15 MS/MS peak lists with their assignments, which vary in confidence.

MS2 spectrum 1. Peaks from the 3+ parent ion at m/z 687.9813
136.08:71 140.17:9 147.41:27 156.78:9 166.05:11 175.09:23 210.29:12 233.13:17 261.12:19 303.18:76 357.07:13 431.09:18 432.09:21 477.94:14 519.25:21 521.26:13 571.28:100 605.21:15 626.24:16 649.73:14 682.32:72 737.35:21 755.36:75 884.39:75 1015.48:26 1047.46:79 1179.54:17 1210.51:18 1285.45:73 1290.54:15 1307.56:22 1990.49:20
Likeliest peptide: REGIDPSPYYW[Oxidation]YTDQR (moderate, 75%)
Assigned peaks:
- 303.18: y2 +QR
- 519.25: y4 +TD
- 682.32: y5 +Y
- 884.39: y6 +W[Oxidation]
- 1047.46: y7 +Y
- 1210.51: y8 +Y
- 1307.56: y9 +P
- 571.28: b5
- 755.36: b7 +PS
- 1015.48: b9 +PY
- 1290.54: y9-NH3
- 737.35: b7-H2O
- 233.13: internal-PY-CO
- 261.12: internal-PY
- 136.08: immonium Y

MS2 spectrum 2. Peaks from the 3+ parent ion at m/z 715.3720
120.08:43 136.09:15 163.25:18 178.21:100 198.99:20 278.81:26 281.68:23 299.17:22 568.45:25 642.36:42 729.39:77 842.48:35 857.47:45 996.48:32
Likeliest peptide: LGQLLSLQDDAM[Oxidation]ISPELQR selected as M+1 (weak, 55%)
Assigned peaks:
- 642.36: y5
- 729.39: y6 +S
- 842.48: y7 +I
- 299.17: b3 +LGQ

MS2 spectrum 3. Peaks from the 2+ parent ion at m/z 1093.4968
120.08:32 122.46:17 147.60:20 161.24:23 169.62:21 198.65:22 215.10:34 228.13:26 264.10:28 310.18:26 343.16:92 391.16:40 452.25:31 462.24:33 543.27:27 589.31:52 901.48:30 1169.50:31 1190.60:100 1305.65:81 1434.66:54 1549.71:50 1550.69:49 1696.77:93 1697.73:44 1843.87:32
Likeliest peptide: GAVDFFDEN[Deamidated]GMTALQHAAYK (very strong, 99%)
Modified residues: deamidation on N9
Chemical formula: C97H140N24O32S
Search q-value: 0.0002
Assigned peaks:
- 310.18: y2 +YK
- 452.25: y4 +AA
- 589.31: y5 +H
- 901.48: y8 +ALQ
- 1190.60: y11 +GMT
- 1305.65: y12 +N[Deamidated]
- 1434.66: y13 +E
- 1549.71: y14 +D
- 1696.77: y15 +F
- 228.13: b3 +GAV
- 343.16: b4 +D
- 215.10: internal-VD
- 120.08: immonium F

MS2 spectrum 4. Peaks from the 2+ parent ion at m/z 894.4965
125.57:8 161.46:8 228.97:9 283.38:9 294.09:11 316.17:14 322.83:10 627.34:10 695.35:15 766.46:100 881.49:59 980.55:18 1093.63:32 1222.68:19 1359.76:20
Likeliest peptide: MLALHELVN[Deamidated]GPLGVAPR (strong, 90%)
Modified residues: deamidation on N9
Chemical formula: C80H134N22O22S
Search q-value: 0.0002
Assigned peaks:
- 766.46: y8
- 881.49: y9 +N[Deamidated]
- 980.55: y10 +V
- 1093.63: y11 +L
- 1222.68: y12 +E
- 316.17: b3 +MLA
- 695.35: b6 +LHE

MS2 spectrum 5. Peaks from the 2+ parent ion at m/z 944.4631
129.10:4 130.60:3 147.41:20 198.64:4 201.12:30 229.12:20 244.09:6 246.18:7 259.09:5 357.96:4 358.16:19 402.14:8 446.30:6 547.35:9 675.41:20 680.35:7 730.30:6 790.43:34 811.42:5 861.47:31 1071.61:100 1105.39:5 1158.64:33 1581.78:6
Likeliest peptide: DLEENESPIAN[Deamidated]QTSLVK (very strong, 98%)
Modified residues: deamidation on N11
Chemical formula: C79H130N20O33
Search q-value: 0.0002
Assigned peaks:
- 246.18: y2 +VK
- 446.30: y4 +SL
- 547.35: y5 +T
- 675.41: y6 +Q
- 790.43: y7 +N[Deamidated]
- 861.47: y8 +A
- 1071.61: y10 +PI
- 1158.64: y11 +S
- 229.12: b2 +DL
- 358.16: b3 +E
- 730.30: b6 +ENE
- 129.10: y1-H2O
- 201.12: a2
- 244.09: internal-EN
- 259.09: internal-EE

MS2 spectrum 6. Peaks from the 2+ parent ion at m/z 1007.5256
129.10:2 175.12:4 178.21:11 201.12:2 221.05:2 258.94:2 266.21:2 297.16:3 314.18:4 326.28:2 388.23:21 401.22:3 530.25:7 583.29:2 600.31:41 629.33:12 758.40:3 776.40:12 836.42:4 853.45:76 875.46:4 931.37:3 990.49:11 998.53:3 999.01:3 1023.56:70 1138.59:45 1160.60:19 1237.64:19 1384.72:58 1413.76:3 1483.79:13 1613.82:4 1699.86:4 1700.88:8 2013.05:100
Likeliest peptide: KGQSEVFVDGLPGVPDNVR selected as M+1 (very strong, 99%)
Modified residues: none
Chemical formula: C88H141N25O29
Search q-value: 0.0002
Assigned peaks:
- 175.12: y1 +R
- 388.23: y3 +NV
- 600.31: y5 +PD
- 853.45: y8 +PGV
- 1023.56: y10 +GL
- 1138.59: y11 +D
- 1237.64: y12 +V
- 1384.72: y13 +F
- 1483.79: y14 +V
- 1699.86: y16 +SE
- 314.18: b3 +KGQ
- 401.22: b4 +S
- 530.25: b5 +E
- 629.33: b6 +V
- 776.40: b7 +F
- 875.46: b8 +V
- 990.49: b9 +D
- 1160.60: b11 +GL
- 583.29: y5-NH3
- 297.16: b3-NH3
- 2013.05: parent
- 1700.88: y16 13C

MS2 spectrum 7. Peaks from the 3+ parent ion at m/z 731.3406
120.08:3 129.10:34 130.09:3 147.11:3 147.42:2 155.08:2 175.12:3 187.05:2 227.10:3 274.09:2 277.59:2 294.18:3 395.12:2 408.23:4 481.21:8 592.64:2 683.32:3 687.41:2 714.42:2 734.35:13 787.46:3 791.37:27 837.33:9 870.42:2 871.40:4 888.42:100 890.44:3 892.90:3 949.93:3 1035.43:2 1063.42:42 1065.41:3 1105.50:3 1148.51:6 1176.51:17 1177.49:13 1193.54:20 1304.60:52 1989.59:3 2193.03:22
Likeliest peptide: C[Pyro-carbamidomethyl]ASDTYRPELKPGPNDNFK (moderate, 65%)
Assigned peaks:
- 147.11: y1 +K
- 294.18: y2 +F
- 408.23: y3 +N
- 734.35: y6 +PND
- 791.37: y7 +G
- 888.42: y8 +P
- 837.33: b7
- 1063.42: b9 +PE
- 1176.51: b10 +L
- 1304.60: b11 +K
- 892.90: b16++
- 949.93: b17++ +N
- 129.10: y1-H2O
- 130.09: y1-NH3
- 870.42: y8-H2O
- 871.40: y8-NH3
- 187.05: a2
- 274.09: a3
- 1148.51: a10
- 155.08: internal-PG
- 227.10: internal-PE
- 481.21: internal-PGPND
- 120.08: immonium F

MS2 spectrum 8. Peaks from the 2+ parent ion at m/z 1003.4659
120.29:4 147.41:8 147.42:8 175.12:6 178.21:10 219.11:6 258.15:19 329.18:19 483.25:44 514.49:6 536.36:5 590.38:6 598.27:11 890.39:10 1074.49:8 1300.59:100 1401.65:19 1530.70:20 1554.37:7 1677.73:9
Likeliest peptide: SGLAFETPEALYEN[Deamidated]GNHR (very strong, 98%)
Modified residues: deamidation on N14
Chemical formula: C87H128N24O31
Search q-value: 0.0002
Assigned peaks:
- 175.12: y1 +R
- 483.25: y4 +GNH
- 598.27: y5 +N[Deamidated]
- 890.39: y7 +YE
- 1074.49: y9 +AL
- 1300.59: y11 +PE
- 1401.65: y12 +T
- 1530.70: y13 +E
- 1677.73: y14 +F
- 258.15: b3 +SGL
- 329.18: b4 +A
- 219.11: internal-AF

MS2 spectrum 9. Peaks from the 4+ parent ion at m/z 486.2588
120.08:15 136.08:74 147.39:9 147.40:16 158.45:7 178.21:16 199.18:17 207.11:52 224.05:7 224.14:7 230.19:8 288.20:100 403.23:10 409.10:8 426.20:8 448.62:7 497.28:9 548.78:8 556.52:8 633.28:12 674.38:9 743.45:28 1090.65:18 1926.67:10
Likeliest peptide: AYFAHNFPHIQIVDLR selected as M+1 (moderate, 80%)
Assigned peaks:
- 288.20: y2 +LR
- 403.23: y3 +D
- 743.45: y6 +QIV
- 1090.65: y9 +PHI
- 426.20: b7++
- 207.11: a2
- 120.08: immonium F
- 136.08: immonium Y

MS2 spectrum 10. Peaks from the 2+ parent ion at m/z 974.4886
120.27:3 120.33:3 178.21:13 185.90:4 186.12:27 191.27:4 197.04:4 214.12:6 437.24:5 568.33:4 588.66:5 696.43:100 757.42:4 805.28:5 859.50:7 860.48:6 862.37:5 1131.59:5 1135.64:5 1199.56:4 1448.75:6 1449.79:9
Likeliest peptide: NVDGNPSEYLYPPEILK (strong, 90%)
Modified residues: none
Chemical formula: C89H134N20O29
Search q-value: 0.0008
Assigned peaks:
- 696.43: y6
- 859.50: y7 +Y
- 1135.64: y9 +YL
- 568.33: y9++
- 1448.75: y12 +PSE
- 214.12: b2 +NV
- 186.12: a2

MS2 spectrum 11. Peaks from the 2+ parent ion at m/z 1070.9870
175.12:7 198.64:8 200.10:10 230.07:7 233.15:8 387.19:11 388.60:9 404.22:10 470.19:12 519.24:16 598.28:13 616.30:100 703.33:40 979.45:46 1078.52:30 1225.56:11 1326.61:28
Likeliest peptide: AQDNADTVTFVFESPN[Deamidated]QEK (very strong, 98%)
Modified residues: deamidation on N16
Chemical formula: C92H137N23O36
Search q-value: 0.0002
Assigned peaks:
- 404.22: y3 +QEK
- 519.24: y4 +N[Deamidated]
- 616.30: y5 +P
- 703.33: y6 +S
- 979.45: y8 +FE
- 1078.52: y9 +V
- 1225.56: y10 +F
- 1326.61: y11 +T
- 200.10: b2 +AQ
- 387.19: y3-NH3
- 598.28: y5-H2O

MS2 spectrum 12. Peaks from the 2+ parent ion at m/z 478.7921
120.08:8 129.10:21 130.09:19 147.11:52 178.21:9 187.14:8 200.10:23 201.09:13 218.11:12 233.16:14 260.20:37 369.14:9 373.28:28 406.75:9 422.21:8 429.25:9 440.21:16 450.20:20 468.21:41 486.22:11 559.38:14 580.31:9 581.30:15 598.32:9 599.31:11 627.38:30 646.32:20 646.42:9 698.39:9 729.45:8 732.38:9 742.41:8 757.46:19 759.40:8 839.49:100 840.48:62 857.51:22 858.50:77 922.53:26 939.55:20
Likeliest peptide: VQT[Dehydrated]SSVIIK (strong, 85%)
Modified residues: dehydration on T3
Chemical formula: C43H77N11O13
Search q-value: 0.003
Assigned peaks:
- 147.11: y1 +K
- 260.20: y2 +I
- 373.28: y3 +I
- 559.38: y5 +SV
- 646.42: y6 +S
- 729.45: y7 +T[Dehydrated]
- 857.51: y8 +Q
- 429.25: y8++
- 129.10: y1-H2O
- 130.09: y1-NH3
- 839.49: y8-H2O
- 840.48: y8-NH3
- 468.21: b5-NH3

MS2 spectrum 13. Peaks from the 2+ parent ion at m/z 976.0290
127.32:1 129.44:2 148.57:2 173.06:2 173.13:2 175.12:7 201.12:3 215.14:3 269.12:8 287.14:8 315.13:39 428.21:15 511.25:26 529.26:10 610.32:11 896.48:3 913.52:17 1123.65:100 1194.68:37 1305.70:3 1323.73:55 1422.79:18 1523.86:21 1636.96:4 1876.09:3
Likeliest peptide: no peptide assigned

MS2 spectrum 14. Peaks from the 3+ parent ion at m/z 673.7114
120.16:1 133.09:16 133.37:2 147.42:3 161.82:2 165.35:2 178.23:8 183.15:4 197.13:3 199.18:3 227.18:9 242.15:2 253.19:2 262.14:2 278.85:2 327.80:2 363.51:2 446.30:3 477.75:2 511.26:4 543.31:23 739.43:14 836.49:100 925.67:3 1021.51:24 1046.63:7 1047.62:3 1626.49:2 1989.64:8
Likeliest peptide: QLSESIVNTPLPPVPALDK selected as M+1 (strong, 90%)
Modified residues: none
Chemical formula: C91H152N22O29
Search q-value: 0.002
Assigned peaks:
- 262.14: y2 +DK
- 543.31: y5 +PAL
- 739.43: y7 +PV
- 836.49: y8 +P
- 1046.63: y10 +PL
- 242.15: b2 +QL
- 197.13: internal-PV

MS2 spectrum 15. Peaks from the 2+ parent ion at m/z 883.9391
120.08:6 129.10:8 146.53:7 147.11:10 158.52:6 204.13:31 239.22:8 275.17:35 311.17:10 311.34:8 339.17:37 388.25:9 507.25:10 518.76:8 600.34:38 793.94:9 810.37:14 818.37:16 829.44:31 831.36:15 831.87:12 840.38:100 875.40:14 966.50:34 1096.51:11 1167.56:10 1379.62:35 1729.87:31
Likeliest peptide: N[Ammonia-loss]GALFESVHGTAPDIAGK (moderate, 70%)
Assigned peaks:
- 147.11: y1 +K
- 204.13: y2 +G
- 275.17: y3 +A
- 388.25: y4 +I
- 600.34: y6 +PD
- 829.44: y9 +GTA
- 966.50: y10 +H
- 339.17: b4
- 1096.51: b11
- 1167.56: b12 +A
- 1379.62: b14 +PD
- 129.10: y1-H2O
- 311.17: a4
- 120.08: immonium F

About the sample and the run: The study's record names Spodoptera frugiperda and Trichoplusia ni. enzyme=trypsin. Processing: isotope clusters collapsed and converted to charge 1; other peaks left as measured.